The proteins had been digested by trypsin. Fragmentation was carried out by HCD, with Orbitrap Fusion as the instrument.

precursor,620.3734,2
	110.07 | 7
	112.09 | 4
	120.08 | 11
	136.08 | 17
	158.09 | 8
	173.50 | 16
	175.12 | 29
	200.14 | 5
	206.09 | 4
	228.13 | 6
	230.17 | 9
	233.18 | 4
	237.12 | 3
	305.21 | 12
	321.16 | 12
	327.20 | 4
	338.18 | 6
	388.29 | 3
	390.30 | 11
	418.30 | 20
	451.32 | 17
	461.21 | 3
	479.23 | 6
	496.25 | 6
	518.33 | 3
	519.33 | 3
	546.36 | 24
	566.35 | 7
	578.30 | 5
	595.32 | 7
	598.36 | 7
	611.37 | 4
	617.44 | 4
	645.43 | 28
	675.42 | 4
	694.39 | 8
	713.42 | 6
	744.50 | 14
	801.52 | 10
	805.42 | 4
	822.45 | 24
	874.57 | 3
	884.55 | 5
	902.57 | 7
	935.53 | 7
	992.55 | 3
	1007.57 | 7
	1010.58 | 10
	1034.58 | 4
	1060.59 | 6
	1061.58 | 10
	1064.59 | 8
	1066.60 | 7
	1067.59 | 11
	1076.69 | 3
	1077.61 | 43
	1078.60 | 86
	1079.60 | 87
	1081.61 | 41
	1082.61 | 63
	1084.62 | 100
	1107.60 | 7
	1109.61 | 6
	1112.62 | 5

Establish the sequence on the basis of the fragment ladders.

With m/z 620.3734 and charge 2+, the precursor has a neutral mass of 1238.732 Da.

y fragments, read from the C-terminus, starting with one water and one proton (19.018):
y1 175.12: +156.10 = R
y2 338.18: +163.06 = Y
y4 496.25: +158.07 = a gap consistent with A + S, or G + T
y5 595.32: +99.07 = V
y6 694.39: +99.07 = V
y7 822.45: +128.06 = Q
How far from the last y ion to MH+? 417.29 = L/I with the terminal +304.21

The b ladder begins at 1.007 (a proton) and is read from the N-terminus:
b1 418.30: +417.29 = L/I with the terminal +304.21
b2 546.36: +128.06 = Q
b3 645.43: +99.07 = V
b4 744.50: +99.07 = V
b5 801.52: +57.02 = G
b6 902.57: +101.05 = T
Interval from the last b ion to the full peptide (MH+ less H2O): 319.16 = a gap consistent with R + Y

The match is the peptide [+304.2071]-IQVVGTYR. Its calculated mass is 1238.731 Da. The mass differences alone cannot distinguish L from I.

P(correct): 0.99
Assignments:
- imm R-NH3, 112.09
- imm Y, 136.08
- y1-NH3+, 158.09
- y1+, 175.12
- tag ion, 305.21
- y2-NH3+, 321.16
- internal-QVV, 327.20
- y2+, 338.18
- a1+, 390.30
- b1+, 418.30
- y4-NH3+, 479.23
- y4+, 496.25
- b2+, 546.36
- y5-NH3+, 578.30
- y5+, 595.32
- precursor-H2O++, 611.37
- a3+, 617.44
- b3+, 645.43
- y6+, 694.39
- b4+, 744.50
- b5+, 801.52
- y7-NH3+, 805.42
- y7+, 822.45
- a6+, 874.57
- b6-H2O+, 884.55
- b6+, 902.57